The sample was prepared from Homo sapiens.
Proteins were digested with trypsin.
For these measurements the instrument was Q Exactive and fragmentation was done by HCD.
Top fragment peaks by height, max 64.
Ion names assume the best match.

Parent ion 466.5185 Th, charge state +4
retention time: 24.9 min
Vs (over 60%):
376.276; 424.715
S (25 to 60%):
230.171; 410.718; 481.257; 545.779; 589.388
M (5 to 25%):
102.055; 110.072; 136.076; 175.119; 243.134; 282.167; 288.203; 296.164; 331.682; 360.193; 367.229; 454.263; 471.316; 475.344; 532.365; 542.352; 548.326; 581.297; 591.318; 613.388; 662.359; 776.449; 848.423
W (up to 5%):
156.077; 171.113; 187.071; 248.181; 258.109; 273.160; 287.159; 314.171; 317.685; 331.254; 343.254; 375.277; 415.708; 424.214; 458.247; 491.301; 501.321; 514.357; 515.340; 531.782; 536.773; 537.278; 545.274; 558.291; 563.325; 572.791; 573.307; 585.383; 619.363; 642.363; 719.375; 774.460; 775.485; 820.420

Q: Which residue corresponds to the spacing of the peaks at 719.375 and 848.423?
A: Delta = 129.048; match: glutamate (E) (residue mass 129.043).

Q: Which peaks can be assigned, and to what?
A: 376.276 = y1 | 424.715 = b6^2 | 589.388 = y4 | 545.779 = b8^2 | 481.257 = b7^2 | 230.171 = cleaved tag | 360.193 = b5^2 | 296.164 = b3^2 | 581.297 = b9^2 | 532.365 = y3 | 110.072 = imm(H) | 591.318 = b3 | 331.682 = b4^2 | 475.344 = y2 | 848.423 = b6 | 454.263 = b2 | 102.055 = imm(E) | 662.359 = b4 | 367.229 = b1 | 243.134 = int. EL | 287.159 = b3-H2O^2 | 258.109 = int. AGE | 563.325 = a3 | 719.375 = b5 | 537.278 = b8-H2O^2 13C | 514.357 = y3-H2O | 187.071 = int. GE | 515.340 = y3-NH3 | 314.171 = int. LEA | 573.307 = b3-H2O | 536.773 = b8-H2O^2 | 171.113 = int. LG | 415.708 = b6-H2O^2

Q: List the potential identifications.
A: [+229.1629]-HSHAGELEALGGVK[+229.1629] (0.99)

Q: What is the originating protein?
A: Band 3 anion transport protein (SLC4A1, P02730), residues 161 to 174.